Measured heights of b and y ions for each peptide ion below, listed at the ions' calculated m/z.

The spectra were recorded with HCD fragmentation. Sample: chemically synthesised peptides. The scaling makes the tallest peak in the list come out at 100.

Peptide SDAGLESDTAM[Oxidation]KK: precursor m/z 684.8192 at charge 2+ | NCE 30
[147.113,9%] y1, [203.066,40%] b2, [274.103,21%] b3,
[275.208,10%] y2, [331.125,56%] b4, [398.697,2%] y7(2+),
[422.243,8%] y3, [444.209,32%] b5, [463.218,7%] y8(2+),
[493.280,8%] y4, [519.760,17%] y9(2+), [548.271,42%] y10(2+),
[573.251,14%] b6, [583.790,89%] y11(2+), [594.328,27%] y5,
[641.303,10%] y12(2+), [660.284,1%] b7, [709.355,19%] y6,
[775.310,5%] b8, [796.387,77%] y7, [925.430,100%] y8,
[947.395,1%] b10, [1038.514,16%] y9, [1095.535,28%] y10,
[1166.572,8%] y11

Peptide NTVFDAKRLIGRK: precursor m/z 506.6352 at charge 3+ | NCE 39
[147.113,52%] y1, [216.098,24%] b2, [315.166,4%] b3,
[360.235,4%] y3, [371.756,5%] y6(2+), [435.803,3%] y7(2+),
[471.322,50%] y8(2+), [473.319,5%] y4, [528.835,31%] y9(2+),
[586.404,6%] y5, [602.370,100%] y10(2+), [651.904,51%] y11(2+),
[702.428,11%] y12(2+)

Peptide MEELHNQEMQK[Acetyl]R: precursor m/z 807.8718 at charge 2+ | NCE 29
[175.119,21%] y1, [261.090,35%] b2, [345.224,9%] y2,
[390.133,49%] b3, [473.283,12%] y3, [503.217,11%] b4,
[556.767,75%] y8(2+), [604.324,25%] y4, [613.309,29%] y9(2+),
[640.276,27%] b5, [677.830,20%] y10(2+), [733.366,25%] y5,
[742.352,13%] y11(2+), [754.319,15%] b6, [861.425,37%] y6,
[882.377,9%] b7, [975.468,100%] y7, [1011.420,13%] b8,
[1112.527,63%] y8, [1142.460,4%] b9, [1225.611,9%] y9,
[1270.519,9%] b10

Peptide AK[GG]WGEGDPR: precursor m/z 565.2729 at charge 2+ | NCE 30
[175.119,3%] y1, [272.172,100%] y2, [314.182,12%] b2,
[444.220,2%] y4, [500.262,12%] b3, [529.754,2%] y8(2+),
[557.283,1%] b4, [573.263,2%] y5, [630.284,16%] y6,
[686.326,2%] b5, [816.363,40%] y7, [858.374,11%] b7

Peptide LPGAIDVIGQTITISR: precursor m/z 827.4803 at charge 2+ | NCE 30
[175.119,7%] y1, [211.144,11%] b2, [262.151,10%] y2,
[268.166,12%] b3, [339.203,55%] b4, [375.235,3%] y3,
[452.287,16%] b5, [476.283,15%] y4, [567.314,22%] b6,
[589.367,3%] y5, [666.382,31%] b7, [690.414,10%] y6,
[770.938,77%] y15(2+), [779.466,10%] b8, [818.473,19%] y7,
[875.495,100%] y8, [988.579,80%] y9, [1087.647,31%] y10,
[1202.674,76%] y11, [1315.758,27%] y12, [1386.795,4%] y13,
[1443.817,28%] y14

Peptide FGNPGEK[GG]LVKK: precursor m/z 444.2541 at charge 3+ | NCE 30
[147.113,22%] y1, [205.097,15%] b2, [275.208,10%] y2,
[319.140,5%] b3, [374.276,4%] y3, [458.285,6%] y7(2+),
[487.360,3%] y4, [506.811,100%] y8(2+), [563.833,12%] y9(2+),
[592.343,21%] y10(2+), [729.498,3%] y5, [858.541,4%] y6,
[915.562,9%] y7, [1012.615,9%] y8

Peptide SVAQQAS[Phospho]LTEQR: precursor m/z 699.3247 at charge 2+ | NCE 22
[175.119,16%] y1, [187.108,23%] b2, [258.145,12%] b3,
[303.178,18%] y2, [386.203,20%] b4, [432.220,28%] y3,
[506.727,7%] y8(2+), [514.262,18%] b5, [533.268,35%] y4,
[570.756,47%] y9(2+), [585.299,18%] b6, [606.274,100%] y10(2+),
[646.352,8%] y5, [813.350,44%] y6, [865.382,7%] b8,
[884.387,42%] y7, [966.429,8%] b9, [1012.446,21%] y8,
[1211.542,20%] y10

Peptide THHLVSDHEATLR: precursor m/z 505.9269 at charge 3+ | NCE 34
[175.119,19%] y1, [239.114,100%] b2, [288.203,3%] y2,
[294.666,1%] b5(2+), [363.698,32%] y6(2+), [376.173,25%] b3,
[389.251,12%] y3, [395.696,4%] b7(2+), [421.212,7%] y7(2+),
[460.288,54%] y4, [464.225,10%] b8(2+), [464.728,28%] y8(2+),
[489.257,9%] b4, [514.262,22%] y9(2+), [528.747,5%] b9(2+),
[564.265,2%] b10(2+), [570.804,33%] y10(2+), [588.325,5%] b5,
[589.330,58%] y5, [639.333,77%] y11(2+), [671.331,1%] b12(2+),
[675.357,1%] b6, [726.389,26%] y6, [790.384,12%] b7,
[841.416,7%] y7, [928.448,32%] y8, [1027.517,44%] y9,
[1140.601,10%] y10

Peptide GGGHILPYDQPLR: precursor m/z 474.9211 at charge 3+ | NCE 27
[175.119,13%] y1, [193.132,13%] y3(2+), [268.153,2%] b6(2+),
[288.203,5%] y2, [309.131,5%] b4, [314.674,2%] y5(2+),
[316.679,38%] b7(2+), [385.256,100%] y3, [398.211,5%] b8(2+),
[422.215,19%] b5, [444.732,14%] y7(2+), [455.725,10%] b9(2+),
[513.314,32%] y4, [519.754,1%] b10(2+), [535.299,65%] b6,
[628.341,42%] y5, [632.352,9%] b7, [791.405,8%] y6,
[795.415,9%] b8, [888.457,3%] y7, [910.442,7%] b9,
[1038.500,2%] b10

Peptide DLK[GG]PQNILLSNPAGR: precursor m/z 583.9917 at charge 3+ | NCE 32
[175.119,5%] y1, [200.619,6%] y4(2+), [229.118,9%] b2,
[232.140,3%] y2, [257.640,1%] y5(2+), [303.178,4%] y3,
[348.687,1%] b5(2+), [400.230,49%] y4, [405.709,6%] b6(2+),
[414.240,2%] y8(2+), [462.251,6%] b7(2+), [471.256,48%] b3,
[514.273,24%] y5, [518.793,2%] b8(2+), [601.305,89%] y6,
[640.359,5%] y12(2+), [696.367,14%] b5, [714.389,100%] y7,
[761.428,5%] y13(2+), [810.410,27%] b6, [827.473,68%] y8,
[923.495,22%] b7, [940.557,5%] y9, [1036.579,8%] b8,
[1054.600,6%] y10